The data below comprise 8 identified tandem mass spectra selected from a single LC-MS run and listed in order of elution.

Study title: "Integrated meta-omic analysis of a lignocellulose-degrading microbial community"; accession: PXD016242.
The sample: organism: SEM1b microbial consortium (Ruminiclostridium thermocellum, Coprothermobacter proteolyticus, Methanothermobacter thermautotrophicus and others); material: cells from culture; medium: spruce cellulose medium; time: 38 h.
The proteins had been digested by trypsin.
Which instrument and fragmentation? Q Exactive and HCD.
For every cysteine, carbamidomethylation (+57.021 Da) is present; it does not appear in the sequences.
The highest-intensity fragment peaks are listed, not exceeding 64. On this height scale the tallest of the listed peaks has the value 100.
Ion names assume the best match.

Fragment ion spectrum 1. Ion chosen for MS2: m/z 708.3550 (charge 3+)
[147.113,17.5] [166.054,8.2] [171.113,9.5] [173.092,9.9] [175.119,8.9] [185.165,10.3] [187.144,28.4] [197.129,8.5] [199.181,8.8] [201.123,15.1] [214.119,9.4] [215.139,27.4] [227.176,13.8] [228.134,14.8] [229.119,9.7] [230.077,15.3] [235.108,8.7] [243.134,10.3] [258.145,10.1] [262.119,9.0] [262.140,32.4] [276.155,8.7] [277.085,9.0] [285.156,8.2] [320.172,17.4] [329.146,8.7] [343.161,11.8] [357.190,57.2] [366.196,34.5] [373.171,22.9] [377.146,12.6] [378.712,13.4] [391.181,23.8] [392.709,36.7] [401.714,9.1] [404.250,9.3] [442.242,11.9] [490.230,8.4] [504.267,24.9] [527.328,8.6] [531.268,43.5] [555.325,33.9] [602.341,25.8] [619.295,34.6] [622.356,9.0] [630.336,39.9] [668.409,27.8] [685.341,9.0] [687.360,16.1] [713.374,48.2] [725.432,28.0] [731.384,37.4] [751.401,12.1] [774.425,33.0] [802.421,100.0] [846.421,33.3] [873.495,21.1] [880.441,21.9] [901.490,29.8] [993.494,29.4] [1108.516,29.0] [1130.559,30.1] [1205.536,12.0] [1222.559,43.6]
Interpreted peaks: {"147.113": "y1", "262.140": "y2", "391.181": "y3", "504.267": "y4", "619.295": "y5", "846.421": "y7", "993.494": "y8", "1108.516": "y9", "1222.559": "y10", "320.172": "b2", "531.268": "b5", "630.336": "b6", "731.384": "b7", "366.196": "b7++", "802.421": "b8", "401.714": "b8++", "901.490": "b9", "1130.559": "b11", "373.171": "y3-H2O", "1205.536": "y10-NH3", "713.374": "b7-H2O", "357.190": "b7-H2O++", "392.709": "b8-H2O++", "442.242": "b9-H2O++", "602.341": "a6", "774.425": "a8", "873.495": "a9", "171.113": "internal AV", "173.092": "internal TA", "201.123": "internal VT", "214.119": "internal VN", "215.139": "internal IE-CO", "228.134": "internal NL", "229.119": "internal LD", "230.077": "internal ND", "243.134": "internal IE", "258.145": "internal GVT", "262.119": "internal FN", "285.156": "internal AVN", "329.146": "internal VND", "343.161": "internal NLD", "377.146": "internal NDF", "490.230": "internal DFNL"}
Leading candidate: RYPGGVTAVNDFNLDIEDK (99%)
Matched intensity: 78%

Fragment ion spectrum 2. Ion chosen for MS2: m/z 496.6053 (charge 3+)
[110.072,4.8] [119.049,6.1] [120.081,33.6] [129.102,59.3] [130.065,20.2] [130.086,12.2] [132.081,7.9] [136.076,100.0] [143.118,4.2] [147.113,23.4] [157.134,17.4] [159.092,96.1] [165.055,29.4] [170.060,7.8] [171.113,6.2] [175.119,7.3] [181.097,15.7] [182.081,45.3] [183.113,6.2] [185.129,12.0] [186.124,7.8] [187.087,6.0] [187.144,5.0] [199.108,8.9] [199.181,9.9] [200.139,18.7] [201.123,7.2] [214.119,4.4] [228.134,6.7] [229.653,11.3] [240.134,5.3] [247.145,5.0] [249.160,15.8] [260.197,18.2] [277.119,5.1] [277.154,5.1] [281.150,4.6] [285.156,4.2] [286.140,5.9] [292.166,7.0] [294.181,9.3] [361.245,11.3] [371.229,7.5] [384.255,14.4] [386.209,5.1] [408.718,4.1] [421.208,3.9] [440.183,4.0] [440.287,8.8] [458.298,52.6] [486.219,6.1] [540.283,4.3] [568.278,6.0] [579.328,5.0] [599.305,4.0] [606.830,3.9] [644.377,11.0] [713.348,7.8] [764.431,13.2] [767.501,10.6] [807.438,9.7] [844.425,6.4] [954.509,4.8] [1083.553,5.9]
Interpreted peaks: {"147.113": "y1", "260.197": "y2", "361.245": "y3", "458.298": "y4", "229.653": "y4++", "644.377": "y5", "807.438": "y6", "954.509": "y7", "1083.553": "y8", "277.154": "b2", "844.425": "b6", "129.102": "y1-H2O", "130.086": "y1-NH3", "440.287": "y4-H2O", "249.160": "a2", "171.113": "internal PT-CO", "181.097": "internal PT-H2O", "199.108": "internal PT", "277.119": "internal EF", "292.166": "internal YK", "421.208": "internal YKE", "440.183": "internal EFY", "568.278": "internal YKEF", "120.081": "Imm-F", "136.076": "Imm-Y", "159.092": "Imm-W"}
Leading candidate: LYKEFYWPTLK (99%)
Matched intensity: 60%

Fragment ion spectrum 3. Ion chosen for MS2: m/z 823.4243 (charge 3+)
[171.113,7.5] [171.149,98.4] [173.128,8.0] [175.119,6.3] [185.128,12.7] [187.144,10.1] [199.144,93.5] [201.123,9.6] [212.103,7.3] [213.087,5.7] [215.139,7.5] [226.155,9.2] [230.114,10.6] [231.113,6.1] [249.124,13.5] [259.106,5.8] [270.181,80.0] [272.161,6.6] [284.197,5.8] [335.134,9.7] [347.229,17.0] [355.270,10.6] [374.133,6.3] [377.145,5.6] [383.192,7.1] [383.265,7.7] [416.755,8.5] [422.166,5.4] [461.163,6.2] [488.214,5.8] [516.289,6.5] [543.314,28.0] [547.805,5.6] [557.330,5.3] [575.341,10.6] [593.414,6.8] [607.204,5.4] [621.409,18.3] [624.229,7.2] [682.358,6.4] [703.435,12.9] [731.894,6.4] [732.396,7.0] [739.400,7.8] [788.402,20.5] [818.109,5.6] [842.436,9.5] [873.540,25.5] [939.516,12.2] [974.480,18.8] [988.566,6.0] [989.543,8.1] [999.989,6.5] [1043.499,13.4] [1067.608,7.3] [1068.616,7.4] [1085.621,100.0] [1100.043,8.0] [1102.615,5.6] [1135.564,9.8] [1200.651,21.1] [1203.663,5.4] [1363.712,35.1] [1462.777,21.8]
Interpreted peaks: {"347.229": "y3", "575.341": "y5", "703.435": "y6", "873.540": "y8", "988.566": "y9", "1085.621": "y10", "543.314": "y10++", "1200.651": "y11", "1363.712": "y12", "682.358": "y12++", "1462.777": "y13", "731.894": "y13++", "999.989": "y18++", "1043.499": "y19++", "1100.043": "y20++", "1135.564": "y21++", "199.144": "b2", "270.181": "b3", "383.265": "b4", "557.330": "y5-H2O", "1067.608": "y10-H2O", "171.149": "a2", "355.270": "a4", "171.113": "internal VA", "173.128": "internal LS-CO", "185.128": "internal AL", "201.123": "internal LS", "213.087": "internal DP", "259.106": "internal SNG", "272.161": "internal ALS", "284.197": "internal VAL", "335.134": "internal NGY", "374.133": "internal DSNG", "383.192": "internal PDGI", "422.166": "internal SNGY", "732.396": "y13++ isotope", "1068.616": "y10-H2O isotope"}
Leading candidate: VVALSDSNGYVYDPDGIKLDTVK (99%)
Matched intensity: 75%

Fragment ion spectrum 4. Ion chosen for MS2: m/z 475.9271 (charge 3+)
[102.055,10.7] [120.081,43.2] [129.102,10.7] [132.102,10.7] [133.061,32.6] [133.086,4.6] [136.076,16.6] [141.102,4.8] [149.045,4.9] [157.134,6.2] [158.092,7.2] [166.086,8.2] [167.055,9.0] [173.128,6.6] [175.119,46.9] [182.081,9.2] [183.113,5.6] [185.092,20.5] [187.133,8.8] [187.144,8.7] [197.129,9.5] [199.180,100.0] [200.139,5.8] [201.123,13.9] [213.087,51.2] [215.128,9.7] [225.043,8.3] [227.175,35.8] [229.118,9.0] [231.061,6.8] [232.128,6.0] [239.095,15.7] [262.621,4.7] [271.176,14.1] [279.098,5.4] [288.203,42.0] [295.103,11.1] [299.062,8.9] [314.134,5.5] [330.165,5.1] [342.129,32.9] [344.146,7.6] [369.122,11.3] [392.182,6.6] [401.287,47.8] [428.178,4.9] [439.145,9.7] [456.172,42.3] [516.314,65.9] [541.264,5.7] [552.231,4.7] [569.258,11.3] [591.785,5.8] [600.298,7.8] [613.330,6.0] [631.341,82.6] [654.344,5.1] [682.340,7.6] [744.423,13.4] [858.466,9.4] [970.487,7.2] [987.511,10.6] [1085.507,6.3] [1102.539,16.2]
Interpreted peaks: {"175.119": "y1", "288.203": "y2", "401.287": "y3", "516.314": "y4", "631.341": "y5", "744.423": "y6", "858.466": "y7", "987.511": "y8", "1102.539": "y9", "600.298": "y10++", "227.175": "b2", "682.340": "b6", "158.092": "y1-NH3", "271.176": "y2-NH3", "613.330": "y5-H2O", "970.487": "y8-NH3", "1085.507": "y9-NH3", "591.785": "y10-NH3++", "199.180": "a2", "654.344": "a6", "185.092": "internal PD-CO", "201.123": "internal LD-CO", "213.087": "internal PD", "229.118": "internal LD", "231.061": "internal DD", "342.129": "internal PDE", "344.146": "internal LDD", "456.172": "internal PDEN", "569.258": "internal PDENL", "102.055": "Imm-E"}
Leading candidate: ILPDENLDDILR (99%)
Matched intensity: 69%

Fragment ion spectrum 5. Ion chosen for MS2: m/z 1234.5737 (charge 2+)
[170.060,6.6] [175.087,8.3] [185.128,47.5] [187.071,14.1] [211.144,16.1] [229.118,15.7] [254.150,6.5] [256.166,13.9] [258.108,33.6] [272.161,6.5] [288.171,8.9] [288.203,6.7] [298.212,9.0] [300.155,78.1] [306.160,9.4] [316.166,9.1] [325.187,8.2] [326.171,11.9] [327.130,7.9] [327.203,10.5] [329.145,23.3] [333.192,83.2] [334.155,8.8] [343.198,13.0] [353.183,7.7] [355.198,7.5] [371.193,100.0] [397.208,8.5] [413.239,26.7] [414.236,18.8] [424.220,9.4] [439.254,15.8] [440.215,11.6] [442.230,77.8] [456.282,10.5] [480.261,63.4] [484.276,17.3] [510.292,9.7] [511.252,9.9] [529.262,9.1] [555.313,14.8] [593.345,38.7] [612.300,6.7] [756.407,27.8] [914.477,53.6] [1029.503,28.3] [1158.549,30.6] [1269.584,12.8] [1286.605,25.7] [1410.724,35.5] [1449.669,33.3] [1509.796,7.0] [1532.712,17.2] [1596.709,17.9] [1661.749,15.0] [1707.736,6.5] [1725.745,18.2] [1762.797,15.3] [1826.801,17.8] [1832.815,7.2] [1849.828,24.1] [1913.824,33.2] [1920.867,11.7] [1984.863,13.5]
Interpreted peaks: {"333.192": "y2", "480.261": "y3", "593.345": "y4", "756.407": "y5", "914.477": "y7", "1029.503": "y8", "1158.549": "y9", "1286.605": "y10", "1449.669": "y11", "1596.709": "y12", "1725.745": "y13", "1826.801": "y14", "1913.824": "y15", "1984.863": "y16", "185.128": "b2", "298.212": "b3", "413.239": "b4", "484.276": "b5", "555.313": "b6", "316.166": "y2-NH3", "1269.584": "y10-NH3", "1532.712": "y12-CH4SO", "1661.749": "y13-CH4SO", "1707.736": "y13-H2O", "1762.797": "y14-CH4SO", "1849.828": "y15-CH4SO", "1920.867": "y16-CH4SO", "456.282": "a5", "187.071": "internal DA", "229.118": "internal ID", "258.108": "internal QE", "300.155": "internal AID", "306.160": "internal FW-CO", "334.155": "internal FW", "371.193": "internal AIDA", "424.220": "internal YLF"}
Leading candidate: LAIDAASTEM(ox)YQEDGTYLFWK (99%)
Matched intensity: 72%

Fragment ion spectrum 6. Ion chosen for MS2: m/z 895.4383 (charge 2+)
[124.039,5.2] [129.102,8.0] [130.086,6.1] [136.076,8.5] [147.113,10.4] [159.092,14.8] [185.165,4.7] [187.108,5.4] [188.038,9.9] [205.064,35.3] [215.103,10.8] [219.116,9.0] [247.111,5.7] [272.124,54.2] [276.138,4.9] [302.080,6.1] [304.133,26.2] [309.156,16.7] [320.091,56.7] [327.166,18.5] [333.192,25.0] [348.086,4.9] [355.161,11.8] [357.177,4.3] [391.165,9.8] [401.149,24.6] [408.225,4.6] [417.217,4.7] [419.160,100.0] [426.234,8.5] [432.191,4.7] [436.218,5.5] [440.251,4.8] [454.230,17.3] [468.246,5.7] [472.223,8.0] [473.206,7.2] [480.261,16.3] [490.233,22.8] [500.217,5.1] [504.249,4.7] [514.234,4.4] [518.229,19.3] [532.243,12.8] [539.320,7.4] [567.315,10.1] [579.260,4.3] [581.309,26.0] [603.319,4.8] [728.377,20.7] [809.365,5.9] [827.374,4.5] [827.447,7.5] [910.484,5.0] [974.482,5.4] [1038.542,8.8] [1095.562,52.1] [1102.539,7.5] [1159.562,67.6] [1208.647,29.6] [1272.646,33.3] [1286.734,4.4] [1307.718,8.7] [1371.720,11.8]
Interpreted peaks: {"147.113": "y1", "333.192": "y2", "480.261": "y3", "581.309": "y4", "728.377": "y5", "827.447": "y6", "974.482": "y7", "1102.539": "y9", "1159.562": "y10", "1272.646": "y11", "1371.720": "y12", "215.103": "b2", "272.124": "b3", "419.160": "b4", "518.229": "b5", "129.102": "y1-H2O", "130.086": "y1-NH3", "910.484": "y7-CH4SO", "1038.542": "y9-CH4SO", "1095.562": "y10-CH4SO", "1208.647": "y11-CH4SO", "1307.718": "y12-CH4SO", "355.161": "b4-CH4SO", "401.149": "b4-H2O", "454.230": "b5-CH4SO", "500.217": "b5-H2O", "567.315": "b6-CH4SO", "187.108": "a2", "391.165": "a4", "490.233": "a5", "205.064": "internal GM(ox)", "219.116": "internal M(ox)V-CO", "247.111": "internal M(ox)V", "304.133": "internal GM(ox)V", "320.091": "internal DGM(ox)", "417.217": "internal GM(ox)VI", "159.092": "Imm-W"}
Leading candidate: VDGM(ox)VIGGAM(ox)VFTFWK (99%)
Matched intensity: 81%

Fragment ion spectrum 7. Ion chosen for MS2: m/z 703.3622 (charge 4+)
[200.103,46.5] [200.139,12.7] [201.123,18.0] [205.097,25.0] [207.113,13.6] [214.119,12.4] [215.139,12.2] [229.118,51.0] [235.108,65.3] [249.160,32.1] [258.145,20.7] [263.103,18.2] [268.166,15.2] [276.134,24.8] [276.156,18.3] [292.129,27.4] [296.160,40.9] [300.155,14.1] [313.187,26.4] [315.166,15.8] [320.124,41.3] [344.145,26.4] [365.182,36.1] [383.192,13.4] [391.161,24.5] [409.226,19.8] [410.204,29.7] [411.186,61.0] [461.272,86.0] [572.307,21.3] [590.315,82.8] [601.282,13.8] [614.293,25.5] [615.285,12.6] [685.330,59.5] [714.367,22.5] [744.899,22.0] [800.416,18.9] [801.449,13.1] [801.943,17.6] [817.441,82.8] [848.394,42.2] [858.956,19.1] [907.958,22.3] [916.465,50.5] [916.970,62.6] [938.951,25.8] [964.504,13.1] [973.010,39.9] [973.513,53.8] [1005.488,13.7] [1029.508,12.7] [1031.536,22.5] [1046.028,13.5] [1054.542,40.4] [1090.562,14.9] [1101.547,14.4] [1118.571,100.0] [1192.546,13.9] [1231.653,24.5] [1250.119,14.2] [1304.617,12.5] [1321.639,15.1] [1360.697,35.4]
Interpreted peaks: {"276.156": "y2", "461.272": "y4", "590.315": "y5", "817.441": "y7", "409.226": "y7++", "1031.536": "y9", "1118.571": "y10", "1231.653": "y11", "1360.697": "y12", "744.899": "y13++", "801.449": "y14++", "858.956": "y15++", "916.465": "y16++", "973.010": "y17++", "1054.542": "y18++", "200.103": "b2", "313.187": "b3", "258.145": "y2-H2O", "572.307": "y5-H2O", "800.416": "y7-NH3", "1101.547": "y10-NH3", "907.958": "y16-NH3++", "964.504": "y17-NH3++", "1046.028": "y18-NH3++", "296.160": "b3-NH3", "410.204": "b4-H2O", "411.186": "b4-NH3", "614.293": "b6-H2O", "685.330": "b7-H2O", "848.394": "b8-H2O", "1304.617": "b12-H2O", "938.951": "b17-H2O++", "201.123": "internal IS", "205.097": "internal FG", "207.113": "internal AY-CO", "214.119": "internal VN", "229.118": "internal LD", "235.108": "internal AY", "263.103": "internal DF", "276.134": "internal FGA", "292.129": "internal GAY", "300.155": "internal ALD", "315.166": "internal EGK", "320.124": "internal DFG", "344.145": "internal IDD", "391.161": "internal DFGA", "916.970": "y16++ isotope", "973.513": "y17++ isotope"}
Leading candidate: QALDFGAYIDDLKEISDVNLEGKEK (99%)
Matched intensity: 86%

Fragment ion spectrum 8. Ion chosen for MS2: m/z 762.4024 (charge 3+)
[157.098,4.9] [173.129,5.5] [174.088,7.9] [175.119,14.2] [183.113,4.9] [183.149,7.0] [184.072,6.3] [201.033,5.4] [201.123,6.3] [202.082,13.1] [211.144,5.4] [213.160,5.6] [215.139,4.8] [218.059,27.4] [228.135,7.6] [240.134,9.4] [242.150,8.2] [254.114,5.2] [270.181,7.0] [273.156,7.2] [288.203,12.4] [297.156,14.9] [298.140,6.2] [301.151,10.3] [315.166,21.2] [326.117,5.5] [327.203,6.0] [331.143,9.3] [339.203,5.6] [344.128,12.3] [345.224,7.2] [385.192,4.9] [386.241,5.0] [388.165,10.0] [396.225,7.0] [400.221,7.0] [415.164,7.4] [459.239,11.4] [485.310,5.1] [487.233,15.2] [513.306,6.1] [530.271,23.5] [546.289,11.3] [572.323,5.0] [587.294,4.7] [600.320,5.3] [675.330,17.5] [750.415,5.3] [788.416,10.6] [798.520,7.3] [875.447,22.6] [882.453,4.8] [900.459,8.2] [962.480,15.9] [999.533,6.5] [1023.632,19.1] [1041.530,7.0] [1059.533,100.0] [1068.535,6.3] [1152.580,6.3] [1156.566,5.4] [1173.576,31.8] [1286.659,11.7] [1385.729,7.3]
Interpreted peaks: {"175.119": "y1", "288.203": "y2", "546.289": "y4", "675.330": "y5", "788.416": "y6", "875.447": "y7", "962.480": "y8", "1059.533": "y9", "530.271": "y9++", "1173.576": "y10", "587.294": "y10++", "1286.659": "y11", "1385.729": "y12", "218.059": "b2", "331.143": "b3", "388.165": "b4", "487.233": "b5", "600.320": "b6", "900.459": "b10", "999.533": "b11", "400.221": "y3-NH3", "1041.530": "y9-H2O", "882.453": "b10-H2O", "459.239": "a5", "572.323": "a6", "157.098": "internal GV", "173.129": "internal SL-CO", "183.113": "internal SL-H2O", "184.072": "internal GSG-H2O", "201.123": "internal SL", "202.082": "internal GSG", "213.160": "internal VI", "228.135": "internal LN", "270.181": "internal LGV", "301.151": "internal GSGV", "315.166": "internal IGSG", "327.203": "internal VLN"}
Leading candidate: GCLGVIGSGVVLNPSSLEEELR (99%)
Matched intensity: 72%